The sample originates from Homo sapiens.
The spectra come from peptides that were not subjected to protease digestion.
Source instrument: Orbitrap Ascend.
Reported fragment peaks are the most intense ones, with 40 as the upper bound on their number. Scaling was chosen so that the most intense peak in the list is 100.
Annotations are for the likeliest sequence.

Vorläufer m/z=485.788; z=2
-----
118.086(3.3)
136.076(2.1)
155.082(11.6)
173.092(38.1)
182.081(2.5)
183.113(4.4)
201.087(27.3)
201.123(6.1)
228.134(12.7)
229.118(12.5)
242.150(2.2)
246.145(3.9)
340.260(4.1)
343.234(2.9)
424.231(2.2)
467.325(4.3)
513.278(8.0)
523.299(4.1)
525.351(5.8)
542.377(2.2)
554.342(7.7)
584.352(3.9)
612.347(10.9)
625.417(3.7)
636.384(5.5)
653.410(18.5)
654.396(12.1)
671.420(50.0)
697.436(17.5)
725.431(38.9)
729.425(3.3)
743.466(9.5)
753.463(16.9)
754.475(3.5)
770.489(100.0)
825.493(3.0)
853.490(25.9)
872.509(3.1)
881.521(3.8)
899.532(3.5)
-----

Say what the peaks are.
y1 at 118.086, y2 at 246.145, y6 at 671.420, y7 at 770.489, y8 at 899.532, b2 at 201.087, b5 at 513.278, b6 at 612.347, b7 at 725.431, b8 at 853.490, y2-H2O at 228.134, y2-NH3 at 229.118, y6-NH3 at 654.396, y7-NH3 at 753.463, y8-H2O at 881.521, a2 at 173.092, a6 at 584.352, a7 at 697.436, a8 at 825.493, internal LQ at 242.150

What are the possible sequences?
AEVGRVLQV
Estimated confidence: 0.99

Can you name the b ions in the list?
b2, b5, b6, b7 and b8.